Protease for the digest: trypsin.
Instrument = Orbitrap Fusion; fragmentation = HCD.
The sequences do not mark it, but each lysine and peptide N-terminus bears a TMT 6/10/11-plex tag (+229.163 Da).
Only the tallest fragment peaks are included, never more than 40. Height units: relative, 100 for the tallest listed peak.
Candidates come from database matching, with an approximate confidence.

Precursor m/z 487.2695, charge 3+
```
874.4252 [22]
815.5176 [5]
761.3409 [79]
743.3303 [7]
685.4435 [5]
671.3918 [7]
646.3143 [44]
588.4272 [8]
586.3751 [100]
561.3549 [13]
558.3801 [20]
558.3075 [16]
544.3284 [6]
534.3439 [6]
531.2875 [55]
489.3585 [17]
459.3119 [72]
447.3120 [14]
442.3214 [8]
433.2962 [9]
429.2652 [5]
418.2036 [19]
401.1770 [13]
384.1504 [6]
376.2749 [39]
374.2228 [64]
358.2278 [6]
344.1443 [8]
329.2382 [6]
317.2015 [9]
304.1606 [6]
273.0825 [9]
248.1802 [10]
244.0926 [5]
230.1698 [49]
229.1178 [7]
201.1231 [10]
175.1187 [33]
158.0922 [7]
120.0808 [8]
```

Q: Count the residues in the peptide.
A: It has 11 residues.

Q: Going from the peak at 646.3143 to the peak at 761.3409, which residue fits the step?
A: Delta = 115.0266; match: aspartate (D) (residue mass 115.0269).

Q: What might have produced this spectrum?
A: SGIVIDDLNER, secure, 99%

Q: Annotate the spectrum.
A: 175.12 y1; 304.16 y2; 418.20 y3; 531.29 y4; 646.31 y5; 761.34 y6; 874.43 y7; 317.20 b1; 374.22 b2; 586.38 b4; 158.09 y1-NH3; 401.18 y3-NH3; 743.33 y6-H2O; 459.31 a3; 558.38 a4; 201.12 int. ID-CO; 229.12 int. ID; 244.09 int. NE; 344.14 int. IDD; 230.17 tag ion